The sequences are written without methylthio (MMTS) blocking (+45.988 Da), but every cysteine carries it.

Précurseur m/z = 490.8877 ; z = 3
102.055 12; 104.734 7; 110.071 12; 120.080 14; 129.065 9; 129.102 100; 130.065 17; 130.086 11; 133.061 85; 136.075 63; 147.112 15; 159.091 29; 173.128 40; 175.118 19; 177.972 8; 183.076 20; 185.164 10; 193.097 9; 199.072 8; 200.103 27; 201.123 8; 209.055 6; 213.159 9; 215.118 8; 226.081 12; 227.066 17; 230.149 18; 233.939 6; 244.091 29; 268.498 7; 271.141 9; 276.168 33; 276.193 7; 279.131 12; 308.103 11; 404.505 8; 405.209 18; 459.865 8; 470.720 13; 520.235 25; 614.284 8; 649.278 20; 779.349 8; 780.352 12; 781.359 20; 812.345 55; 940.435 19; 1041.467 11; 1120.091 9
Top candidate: DQWTKYEDETR - confident
Modifications: none
Intensity explained: 40%
From protein: Cytochrome b-c1 complex subunit 7 (LOC103521458, A0A1S3DMZ0)
Residues: 72-82
Measured neutral mass: 1469.641 Da
Residues the ladder does not order: D1-Q2, W3-T4
Explained peaks:
102.055: immonium E
136.075: immonium Y
159.091: immonium W
175.118: y1
226.081: b2-H2O
227.066: b2-NH3
244.091: b2
276.168: y2
405.209: y3
470.720: y7 2+
520.235: y4
614.284: y9 2+
649.278: y5
812.345: y6
940.435: y7

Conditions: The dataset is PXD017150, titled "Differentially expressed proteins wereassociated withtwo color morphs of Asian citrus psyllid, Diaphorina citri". Taxonomy: Diaphorina citri. Enzyme: trypsin. Spectrometer: Q Exactive.